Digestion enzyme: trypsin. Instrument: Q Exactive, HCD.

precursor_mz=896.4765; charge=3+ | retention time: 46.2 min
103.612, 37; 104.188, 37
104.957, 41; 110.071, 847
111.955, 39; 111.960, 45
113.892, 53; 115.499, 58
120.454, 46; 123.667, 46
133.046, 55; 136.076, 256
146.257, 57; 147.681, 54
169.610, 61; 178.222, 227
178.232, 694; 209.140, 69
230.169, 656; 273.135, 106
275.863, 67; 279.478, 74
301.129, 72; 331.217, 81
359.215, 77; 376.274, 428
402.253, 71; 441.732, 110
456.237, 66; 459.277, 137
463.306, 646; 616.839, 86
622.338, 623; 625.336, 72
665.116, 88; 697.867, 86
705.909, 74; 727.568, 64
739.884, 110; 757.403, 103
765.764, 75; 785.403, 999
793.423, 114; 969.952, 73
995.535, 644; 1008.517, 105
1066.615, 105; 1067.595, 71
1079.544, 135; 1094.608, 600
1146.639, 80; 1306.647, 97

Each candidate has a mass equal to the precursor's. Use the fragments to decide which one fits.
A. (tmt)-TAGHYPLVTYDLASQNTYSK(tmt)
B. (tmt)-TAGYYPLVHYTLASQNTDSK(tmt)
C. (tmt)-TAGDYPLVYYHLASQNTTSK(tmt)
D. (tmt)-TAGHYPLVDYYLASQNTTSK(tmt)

Which one? B, (tmt)-TAGYYPLVHYTLASQNTDSK(tmt). The counts of b and y ions that match are 5 for A, 13 for B, 6 for C and 5 for D.

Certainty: high, 99%
Labelled peaks: imm(H) 110.071, imm(Y) 136.076, intact tag 230.169, int HY-CO 273.135, int HY 301.129, b1 331.217, y1 376.274, b2 402.253, b3 459.277, y2 463.306, b4 622.338, b10²⁺ 697.867, a5 757.403, b5 785.403, y5 793.423, b7 995.535, y7 1008.517, a8 1066.615, y8 1079.544, b8 1094.608